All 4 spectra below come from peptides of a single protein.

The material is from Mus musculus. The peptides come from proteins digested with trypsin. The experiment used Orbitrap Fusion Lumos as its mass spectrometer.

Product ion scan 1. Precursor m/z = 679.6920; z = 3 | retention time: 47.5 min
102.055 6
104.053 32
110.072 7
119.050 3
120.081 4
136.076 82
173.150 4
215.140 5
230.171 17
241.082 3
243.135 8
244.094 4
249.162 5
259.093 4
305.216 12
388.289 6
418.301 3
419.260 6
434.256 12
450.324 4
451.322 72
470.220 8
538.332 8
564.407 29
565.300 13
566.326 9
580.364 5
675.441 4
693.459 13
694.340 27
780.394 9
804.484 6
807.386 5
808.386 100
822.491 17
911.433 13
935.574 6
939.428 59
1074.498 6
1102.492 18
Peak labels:
451.322 → y1 +K[TMTpro]
564.407 → y2 +L
822.491 → y4 +EE
935.574 → y5 +I
434.256 → b1 +[TMTpro]-E
565.300 → b2 +M
694.340 → b3 +E
808.386 → b4 +N
939.428 → b5 +M
1102.492 → b6 +Y
675.441 → y3-18
804.484 → y4-18
780.394 → a4
911.433 → a5
1074.498 → a6
215.140 → internal IE-28
241.082 → internal EE-18
243.135 → internal IE
244.094 → internal EN
259.093 → internal EE
102.055 → imm(E)
104.053 → imm(M)
136.076 → imm(Y)
305.216 → whole tag
Best candidate: [TMTpro]-EMENMYIEELK[TMTpro]
Chance of being right: 0.99

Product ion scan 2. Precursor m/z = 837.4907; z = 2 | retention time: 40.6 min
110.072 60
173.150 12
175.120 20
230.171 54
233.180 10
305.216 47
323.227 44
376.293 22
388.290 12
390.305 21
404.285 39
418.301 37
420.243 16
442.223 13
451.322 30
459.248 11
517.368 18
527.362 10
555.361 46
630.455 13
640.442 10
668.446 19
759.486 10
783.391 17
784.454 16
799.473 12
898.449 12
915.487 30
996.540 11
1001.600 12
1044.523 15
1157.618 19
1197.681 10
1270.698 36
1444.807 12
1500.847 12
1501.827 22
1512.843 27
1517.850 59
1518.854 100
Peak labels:
175.120 → y1 +R
459.248 → y3 +HF
915.487 → y7
1044.523 → y8 +E
1157.618 → y9 +L
1270.698 → y10 +L
404.285 → b1 +[TMTpro]-V
517.368 → b2 +L
630.455 → b3 +L
1001.600 → b6 +ENQ
442.223 → y3-17
898.449 → y7-17
376.293 → a1
110.072 → imm(H)
305.216 → whole tag
Best candidate: [TMTpro]-VLLENQITHFR
Chance of being right: 0.99

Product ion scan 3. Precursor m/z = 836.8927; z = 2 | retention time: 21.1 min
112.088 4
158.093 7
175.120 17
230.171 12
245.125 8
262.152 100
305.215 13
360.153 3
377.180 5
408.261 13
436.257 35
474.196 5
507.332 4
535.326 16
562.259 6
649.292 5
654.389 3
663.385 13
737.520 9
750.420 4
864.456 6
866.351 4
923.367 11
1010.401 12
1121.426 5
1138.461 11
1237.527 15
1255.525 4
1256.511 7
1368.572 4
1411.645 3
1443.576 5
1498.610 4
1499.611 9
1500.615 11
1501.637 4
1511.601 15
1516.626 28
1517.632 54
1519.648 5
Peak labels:
175.120 → y1 +R
262.152 → y2 +S
377.180 → y3 +D
562.259 → y5 +AN
649.292 → y6 +S
866.351 → y8 +GC[Carbamidomethyl]
923.367 → y9 +G
1010.401 → y10 +S
1138.461 → y11 +Q
1237.527 → y12 +V
436.257 → b1 +[TMTpro]-M
535.326 → b2 +V
663.385 → b3 +Q
750.420 → b4 +S
864.456 → b6 +GG
1411.645 → b11
158.093 → y1-17
245.125 → y2-17
360.153 → y3-17
474.196 → y4-17
1121.426 → y11-17
408.261 → a1
507.332 → a2
112.088 → imm(R-17)
305.215 → whole tag
Best candidate: [TMTpro]-MVQSGGC[Carbamidomethyl]SANDSR
Chance of being right: 0.99

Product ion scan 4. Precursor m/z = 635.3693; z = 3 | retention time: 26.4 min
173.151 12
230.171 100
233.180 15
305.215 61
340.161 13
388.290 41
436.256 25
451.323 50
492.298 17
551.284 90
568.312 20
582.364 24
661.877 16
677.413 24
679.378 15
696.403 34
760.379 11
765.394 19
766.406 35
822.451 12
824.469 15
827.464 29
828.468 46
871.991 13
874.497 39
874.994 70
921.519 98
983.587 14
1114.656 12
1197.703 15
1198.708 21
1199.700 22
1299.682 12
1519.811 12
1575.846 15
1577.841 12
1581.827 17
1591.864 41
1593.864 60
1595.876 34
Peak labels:
451.323 → y1 +K[TMTpro]
582.364 → y2 +M
696.403 → y3 +N
824.469 → y4 +Q
921.519 → y5 +P
677.413 → y6^2 +K[TMTpro]
436.256 → b1 +[TMTpro]-M
551.284 → b2 +D
983.587 → b3 +K[TMTpro]
492.298 → b3^2
661.877 → b6^2 +PQN
679.378 → y3-17
340.161 → internal PQN
305.215 → whole tag
Best candidate: [TMTpro]-MDK[TMTpro]PQNMK[TMTpro]
Chance of being right: 0.99

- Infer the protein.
  Calcium-dependent secretion activator 1 (Cadps, Q80TJ1).

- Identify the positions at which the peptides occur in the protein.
  MVQSGGCSANDSR (194-206), EMENMYIEELK (332-342), MDKPQNMK (514-521), VLLENQITHFR (790-800).

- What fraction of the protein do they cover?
  A total of 43 of 1355 residues (3%).